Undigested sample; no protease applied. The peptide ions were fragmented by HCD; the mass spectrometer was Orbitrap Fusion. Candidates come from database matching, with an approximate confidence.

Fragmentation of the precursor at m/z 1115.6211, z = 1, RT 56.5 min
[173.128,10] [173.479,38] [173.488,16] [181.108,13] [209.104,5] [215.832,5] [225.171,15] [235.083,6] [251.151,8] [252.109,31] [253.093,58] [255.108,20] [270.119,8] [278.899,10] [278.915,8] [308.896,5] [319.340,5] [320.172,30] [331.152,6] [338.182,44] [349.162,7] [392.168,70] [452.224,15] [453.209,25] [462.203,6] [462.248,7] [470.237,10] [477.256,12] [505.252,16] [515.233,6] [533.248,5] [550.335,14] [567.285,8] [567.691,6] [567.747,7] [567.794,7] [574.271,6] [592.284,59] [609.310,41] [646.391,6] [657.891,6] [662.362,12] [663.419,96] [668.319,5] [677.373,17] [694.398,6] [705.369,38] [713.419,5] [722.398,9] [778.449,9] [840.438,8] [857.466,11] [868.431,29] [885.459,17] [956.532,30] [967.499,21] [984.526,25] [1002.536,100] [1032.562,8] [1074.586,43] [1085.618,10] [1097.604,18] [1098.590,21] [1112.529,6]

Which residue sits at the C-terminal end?
L/I (leucine or isoleucine).

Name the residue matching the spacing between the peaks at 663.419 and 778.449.
It works out to 115.030, which fits aspartate (D) (residue mass 115.027).

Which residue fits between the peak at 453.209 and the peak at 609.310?
Taking the difference yields 156.101, in agreement with arginine (R), residue mass 156.101.

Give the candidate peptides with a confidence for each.
* SLHDRIYVI (0.99)

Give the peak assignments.
y5: 663.42
y6: 778.45
b3: 338.18
b4: 453.21
b5: 609.31
b6: 722.40
b7: 885.46
b8: 984.53
y5-NH3: 646.39
b5-NH3: 592.28
b6-NH3: 705.37
b7-NH3: 868.43
b8-NH3: 967.50
a2: 173.13
a6: 694.40
a7: 857.47
a8: 956.53
prec-H2O: 1097.60
prec-NH3: 1098.59

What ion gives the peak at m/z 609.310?
The peak at m/z 609.310 comes from b5, that is, the first 5 residues (SLHDR), charge 1+.

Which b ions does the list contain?
b3, b4, b5, b6, b7 and b8.

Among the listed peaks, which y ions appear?
y5 and y6.

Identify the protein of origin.
Kelch-like protein 12 (KLHL12, Q53G59), residues 326 to 334.